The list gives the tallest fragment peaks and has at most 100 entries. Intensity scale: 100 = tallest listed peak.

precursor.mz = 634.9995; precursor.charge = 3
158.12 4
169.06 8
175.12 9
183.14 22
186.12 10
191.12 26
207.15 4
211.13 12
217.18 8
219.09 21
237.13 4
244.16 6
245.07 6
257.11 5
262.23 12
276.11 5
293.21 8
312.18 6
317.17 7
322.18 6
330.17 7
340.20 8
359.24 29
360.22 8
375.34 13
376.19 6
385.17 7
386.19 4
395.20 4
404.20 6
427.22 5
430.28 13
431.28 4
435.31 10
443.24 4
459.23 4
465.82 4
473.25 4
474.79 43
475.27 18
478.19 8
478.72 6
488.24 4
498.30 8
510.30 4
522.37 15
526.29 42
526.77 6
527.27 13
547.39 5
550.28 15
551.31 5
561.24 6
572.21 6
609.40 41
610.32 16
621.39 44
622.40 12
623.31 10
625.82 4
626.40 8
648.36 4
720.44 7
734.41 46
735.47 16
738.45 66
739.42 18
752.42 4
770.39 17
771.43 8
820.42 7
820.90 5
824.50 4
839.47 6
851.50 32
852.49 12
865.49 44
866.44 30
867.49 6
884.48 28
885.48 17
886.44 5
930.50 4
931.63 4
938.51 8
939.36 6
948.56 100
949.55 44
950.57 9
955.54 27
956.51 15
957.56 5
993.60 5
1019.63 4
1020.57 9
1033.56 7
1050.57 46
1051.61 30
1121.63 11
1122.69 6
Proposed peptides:
  MPTPVPFNAPIESFLSR (0.99)
Calculated monoisotopic mass: 1901.9710 Da; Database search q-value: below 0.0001; Protein: Large ribosomal subunit protein uL1 (rpl1, A9A579); Position in protein: 129-145; Taxon: Nitrosopumilus maritimus
Assigned peaks: y1-NH3 (158.12), y1 (175.12), b2-H2O (211.13), y2-H2O (244.16), y2 (262.23), b3 (330.17), y3 (375.34), b4 (427.22), y8^2+ (474.79), b9^2+ (478.19), a5 (498.30), y9^2+ (510.30), y4 (522.37), b5 (526.29), b10^2+ (526.77), y5 (609.40), y5 M+1 (610.32), y6-H2O (720.44), y6 (738.45), y6 M+1 (739.42), b7-H2O (752.42), b7 (770.39), b7 M+1 (771.43), y7 (851.50), y7 M+1 (852.49), b8 (884.48), b8 M+1 (885.48), y8-H2O (930.50), b9-NH3 (938.51), b9-NH3 M+1 (939.36), y8 (948.56), y8 M+1 (949.55), b9 (955.54), b9 M+1 (956.51), y9 (1019.63)

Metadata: Sample from Nitrosopumilus maritimus SCM1. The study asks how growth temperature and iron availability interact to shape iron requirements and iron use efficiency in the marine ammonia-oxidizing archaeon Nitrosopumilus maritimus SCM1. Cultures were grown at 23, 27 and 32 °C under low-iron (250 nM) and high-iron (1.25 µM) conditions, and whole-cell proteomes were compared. Sample conditions: strain: SCM1; material: whole cells; medium: trace metal clean medium with 1 mM ammonia. Digestion of the proteins employed trypsin. Data acquired on Orbitrap Fusion. Fragment tolerance: 0.5 m/z.